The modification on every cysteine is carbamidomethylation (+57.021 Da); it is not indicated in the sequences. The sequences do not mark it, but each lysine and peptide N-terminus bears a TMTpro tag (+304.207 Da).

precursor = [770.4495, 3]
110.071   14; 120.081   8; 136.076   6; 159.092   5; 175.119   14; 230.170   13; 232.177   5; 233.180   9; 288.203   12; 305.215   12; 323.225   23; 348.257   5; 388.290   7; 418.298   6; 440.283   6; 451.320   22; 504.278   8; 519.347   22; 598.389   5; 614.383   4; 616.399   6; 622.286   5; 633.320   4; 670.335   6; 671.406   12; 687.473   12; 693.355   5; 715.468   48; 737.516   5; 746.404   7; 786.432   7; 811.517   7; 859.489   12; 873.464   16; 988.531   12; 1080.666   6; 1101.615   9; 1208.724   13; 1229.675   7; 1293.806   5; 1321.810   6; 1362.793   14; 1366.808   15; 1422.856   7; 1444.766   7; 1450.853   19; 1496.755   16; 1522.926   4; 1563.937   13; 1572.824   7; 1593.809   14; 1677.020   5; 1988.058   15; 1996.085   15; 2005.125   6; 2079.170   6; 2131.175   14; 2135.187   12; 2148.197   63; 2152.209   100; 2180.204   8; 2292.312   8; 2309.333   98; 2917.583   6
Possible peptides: {"KQSQQLELLESELR": "99%"}
Elemental formula: C88[13C]14H175N23[15N]4O32 | Monoisotopic mass: 2308.3248 Da | Error: +0.8 ppm | Share of listed intensity explained: 33% | Source protein: Plexin C1 (Plxnc1, A0A8I5ZKT8) | Position in protein: 1167-1180
Annotation: {"2309.333": "parent", "1450.853": "b(7)", "175.119": "y(1)", "1208.724": "b(5)", "1563.937": "b(8)", "288.203": "y(2)", "305.215": "tag ion", "859.489": "y(7)", "988.531": "y(8)", "1101.615": "y(9)", "504.278": "y(4)", "1229.675": "y(10)", "1422.856": "a(7)", "1572.824": "y(13)", "746.404": "y(6)", "1444.766": "y(12)", "1321.810": "b(6)", "2005.125": "b(12)-17", "1080.666": "b(4)", "1677.020": "b(9)", "1293.806": "a(6)", "737.516": "b(1)", "633.320": "y(5)"}

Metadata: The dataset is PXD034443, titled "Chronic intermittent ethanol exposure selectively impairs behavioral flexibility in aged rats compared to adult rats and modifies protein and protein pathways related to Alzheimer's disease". In terms of species, the sample is from Rattus norvegicus. Conditions of this sample: material: hippocampus; time: aged (70 weeks old at start); tmt mix: ethanol gavage and water gavage rats; fraction: 2. Protease for the digest: trypsin. Measured on Q Exactive HF.